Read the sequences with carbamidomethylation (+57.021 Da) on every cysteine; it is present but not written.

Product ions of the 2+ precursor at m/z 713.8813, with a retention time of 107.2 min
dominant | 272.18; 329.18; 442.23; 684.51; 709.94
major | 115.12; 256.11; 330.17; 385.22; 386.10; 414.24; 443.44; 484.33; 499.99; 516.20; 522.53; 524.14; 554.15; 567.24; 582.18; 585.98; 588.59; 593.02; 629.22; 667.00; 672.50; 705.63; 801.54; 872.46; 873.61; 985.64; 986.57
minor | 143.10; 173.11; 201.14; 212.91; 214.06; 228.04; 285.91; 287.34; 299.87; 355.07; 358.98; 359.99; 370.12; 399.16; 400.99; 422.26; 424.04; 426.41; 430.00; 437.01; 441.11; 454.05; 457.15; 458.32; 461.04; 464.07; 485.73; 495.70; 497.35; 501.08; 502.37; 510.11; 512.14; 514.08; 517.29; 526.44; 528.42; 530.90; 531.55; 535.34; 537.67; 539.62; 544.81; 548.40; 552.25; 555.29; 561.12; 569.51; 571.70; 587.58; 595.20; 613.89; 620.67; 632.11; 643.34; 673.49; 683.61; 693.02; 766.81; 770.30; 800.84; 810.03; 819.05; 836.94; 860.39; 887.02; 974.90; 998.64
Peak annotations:
* 272.18 = y2
* 385.22 = y3
* 672.50 = y6
* 801.54 = y7
* 872.46 = y8
* 985.64 = y9
* 143.10 = b1
* 214.06 = b2
* 329.18 = b3
* 442.23 = b4
* 115.12 = a1
Peptide: (carb)-VADIIAETADIPR, highly likely
Modified residues: carbamylation on the N-terminus; Formula: C61H103N17O22; Protein match: Acyl carrier protein (acpXL, A0A1S1P5J8); Position in protein: 11-23; Protein's organism: Methylorubrum extorquens; Observed mass: 1425.748 Da; Order taken from the database: T8-D10, P12-R13

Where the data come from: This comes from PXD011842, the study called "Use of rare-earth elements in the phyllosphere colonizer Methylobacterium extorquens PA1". The sample derives from Methylorubrum extorquens PA1. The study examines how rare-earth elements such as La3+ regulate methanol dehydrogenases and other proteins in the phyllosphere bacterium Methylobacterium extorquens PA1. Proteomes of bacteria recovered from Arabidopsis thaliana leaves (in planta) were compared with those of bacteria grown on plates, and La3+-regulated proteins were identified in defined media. Recorded for this sample: strain: PA1; material: bacterial cells. The protease used was trypsin. Spectra from Orbitrap Fusion, fragmentation method HCD. Low-resolution MS/MS; allow 0.5 m/z on fragment masses.